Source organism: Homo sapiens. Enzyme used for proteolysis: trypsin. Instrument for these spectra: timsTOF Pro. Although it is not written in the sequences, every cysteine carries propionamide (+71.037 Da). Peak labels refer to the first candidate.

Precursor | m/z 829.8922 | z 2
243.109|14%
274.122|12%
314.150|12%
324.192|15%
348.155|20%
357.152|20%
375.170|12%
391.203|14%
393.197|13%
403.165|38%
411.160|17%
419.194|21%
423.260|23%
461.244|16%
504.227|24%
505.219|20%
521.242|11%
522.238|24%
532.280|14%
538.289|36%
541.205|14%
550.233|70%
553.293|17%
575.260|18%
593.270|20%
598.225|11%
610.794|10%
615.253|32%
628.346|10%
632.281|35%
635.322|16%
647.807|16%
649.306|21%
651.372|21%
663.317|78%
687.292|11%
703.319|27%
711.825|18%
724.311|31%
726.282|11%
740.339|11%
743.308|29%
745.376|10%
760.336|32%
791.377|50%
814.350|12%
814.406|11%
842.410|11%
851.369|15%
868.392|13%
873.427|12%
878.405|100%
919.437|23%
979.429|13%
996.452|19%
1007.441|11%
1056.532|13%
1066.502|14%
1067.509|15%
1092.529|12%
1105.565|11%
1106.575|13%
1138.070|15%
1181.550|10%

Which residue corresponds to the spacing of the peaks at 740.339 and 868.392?
A difference of 128.053 is observed; it matches glutamine (Q), residue mass 128.059.

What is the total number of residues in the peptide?
It contains 14 residues.

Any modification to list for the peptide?
Nope.

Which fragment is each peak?
663.317 b6, 550.233 b5, 791.377 b7, 403.165 b4, 522.238 a5, 919.437 b8, 419.194 internal-AAEF, 357.152 internal-NNQ, 348.155 y3-NH3, 593.270 y5, 996.452 y8, 635.322 a6, 851.369 y7-NH3, 1067.509 b9 13C, 1066.502 b9, 868.392 y7, 979.429 y8-NH3, 375.170 a4, 274.122 b3, 740.339 y6

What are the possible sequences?
MAAEFIQQFNNQAF
Reliability: confident

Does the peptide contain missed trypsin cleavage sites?
The peptide contains none.

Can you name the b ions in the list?
b3, b4, b5, b6, b7, b8 and b9.

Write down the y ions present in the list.
y5, y6, y7 and y8.

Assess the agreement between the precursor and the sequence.
Since the calculated m/z is 829.8852, the error works out to +8.4 ppm.